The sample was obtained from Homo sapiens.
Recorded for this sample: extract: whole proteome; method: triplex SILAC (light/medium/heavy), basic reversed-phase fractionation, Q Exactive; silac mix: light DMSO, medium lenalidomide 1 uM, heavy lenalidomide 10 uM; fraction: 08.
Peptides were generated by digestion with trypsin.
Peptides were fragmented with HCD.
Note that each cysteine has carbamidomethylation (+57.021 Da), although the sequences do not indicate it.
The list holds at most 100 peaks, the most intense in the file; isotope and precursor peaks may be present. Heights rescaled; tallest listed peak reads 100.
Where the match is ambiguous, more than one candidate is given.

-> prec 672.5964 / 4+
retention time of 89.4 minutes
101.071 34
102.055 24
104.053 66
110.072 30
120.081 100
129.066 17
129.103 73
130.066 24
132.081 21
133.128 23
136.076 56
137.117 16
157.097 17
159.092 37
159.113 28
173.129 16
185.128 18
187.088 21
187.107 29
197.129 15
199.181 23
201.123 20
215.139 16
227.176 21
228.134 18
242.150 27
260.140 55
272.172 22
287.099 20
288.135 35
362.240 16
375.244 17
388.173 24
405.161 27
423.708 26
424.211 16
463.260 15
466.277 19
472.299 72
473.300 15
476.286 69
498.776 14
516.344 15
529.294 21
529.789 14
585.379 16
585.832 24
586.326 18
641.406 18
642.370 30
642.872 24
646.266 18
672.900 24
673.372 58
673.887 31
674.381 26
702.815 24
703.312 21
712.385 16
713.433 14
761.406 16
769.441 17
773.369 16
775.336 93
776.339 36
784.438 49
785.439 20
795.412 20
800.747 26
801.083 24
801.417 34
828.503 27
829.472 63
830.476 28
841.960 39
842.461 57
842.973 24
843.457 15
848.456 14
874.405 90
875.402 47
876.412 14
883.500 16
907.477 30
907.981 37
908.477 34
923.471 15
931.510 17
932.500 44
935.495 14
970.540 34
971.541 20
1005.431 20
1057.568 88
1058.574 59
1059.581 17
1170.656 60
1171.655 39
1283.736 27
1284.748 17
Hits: {"TWSRDEVMGDNLLLSSVFQFSKK": 0.99}
Theoretical neutral mass: 2686.3425 Da | Precursor error: +5.2 ppm | Residues the ladder does not order: T1-W2, S3-E6, G9-N11, F18-F20, S21-K23
Annotation:
* 101.071 = immonium Q
* 102.055 = immonium E
* 104.053 = immonium M
* 120.081 = immonium F
* 129.103 = y(1)-H2O
* 159.092 = immonium W
* 159.113 = internal SV-CO
* 173.129 = internal LS-CO
* 187.107 = internal SV
* 199.181 = internal LL-CO
* 201.123 = internal LS
* 227.176 = internal LL
* 228.134 = internal NL
* 260.140 = a(2)
* 287.099 = internal GDN
* 288.135 = b(2)
* 362.240 = y(3)
* 388.173 = b(6)++
* 466.277 = y(12)+++
* 529.294 = y(9)++
* 585.832 = y(10)++
* 642.370 = y(11)++
* 642.872 = y(11)++ M+1
* 646.266 = b(11)++
* 702.815 = b(12)++
* 703.312 = b(12)++ M+1
* 775.336 = b(6)
* 776.339 = b(6) M+1
* 784.438 = y(6)
* 785.439 = y(6) M+1
* 800.747 = y(21)+++
* 801.083 = y(21)+++ M+1
* 801.417 = y(21)+++ M+2
* 841.960 = y(15)++
* 842.461 = y(15)++ M+1
* 874.405 = b(7)
* 875.402 = b(7) M+1
* 876.412 = b(7) M+2
* 883.500 = y(7)
* 907.477 = y(16)++
* 907.981 = y(16)++ M+1
* 908.477 = y(16)++ M+2
* 970.540 = y(8)
* 971.541 = y(8) M+1
* 1057.568 = y(9)
* 1058.574 = y(9) M+1
* 1059.581 = y(9) M+2
* 1170.656 = y(10)
* 1171.655 = y(10) M+1
* 1283.736 = y(11)
* 1284.748 = y(11) M+1